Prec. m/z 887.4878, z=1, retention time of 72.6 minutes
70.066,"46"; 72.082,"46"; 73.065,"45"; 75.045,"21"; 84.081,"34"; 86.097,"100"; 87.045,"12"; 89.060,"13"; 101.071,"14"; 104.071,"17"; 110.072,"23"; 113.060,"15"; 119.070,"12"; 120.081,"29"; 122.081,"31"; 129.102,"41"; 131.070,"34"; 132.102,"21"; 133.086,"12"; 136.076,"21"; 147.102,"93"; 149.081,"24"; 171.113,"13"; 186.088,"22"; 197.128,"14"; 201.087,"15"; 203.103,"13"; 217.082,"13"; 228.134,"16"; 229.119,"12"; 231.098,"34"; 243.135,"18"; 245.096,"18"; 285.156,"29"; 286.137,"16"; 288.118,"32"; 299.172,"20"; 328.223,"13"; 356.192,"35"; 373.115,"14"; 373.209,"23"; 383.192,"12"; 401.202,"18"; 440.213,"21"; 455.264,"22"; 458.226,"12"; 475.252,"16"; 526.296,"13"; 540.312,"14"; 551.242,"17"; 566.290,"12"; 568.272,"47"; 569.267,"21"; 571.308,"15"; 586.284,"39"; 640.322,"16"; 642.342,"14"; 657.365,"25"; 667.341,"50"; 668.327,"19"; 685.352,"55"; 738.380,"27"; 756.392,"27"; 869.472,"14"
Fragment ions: y1 +L (132.102), b2 +TE (231.098), b3 +G (288.118), b4 +L (401.202), b5 +G (458.226), b6 +Q (586.284), b7 +V (685.352), b8 +A (756.392), b4-H2O (383.192), b5-H2O (440.213), b6-H2O (568.272), b7-H2O (667.341), b7-NH3 (668.327), b8-H2O (738.380), a2 (203.103), a4 (373.209), precursor-H2O (869.472), int GLG (228.134), int GQV (285.156), int LGQ (299.172), int GLGQ (356.192), immonium V (72.082), immonium L/I (86.097), immonium Q (101.071)
Best match: TEGLGQVAL
Estimated probability: 99%
Modified residues: none
Precursor mass error: +5.1 ppm
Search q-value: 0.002
Taxon: Homo sapiens
Measured neutral mass: 886.481 Da
Residues whose order the peaks leave open: T1-E2

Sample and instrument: Species of origin: Homo sapiens. The sample: strain: HMy2.C1R transfected with HLA-B*40:02; material: B lymphoblastoid cells; extract: HLA class I-bound peptides (W6/32 immunoaffinity, acid elution). Undigested sample; no protease applied. Spectra from Q Exactive, fragmentation method HCD.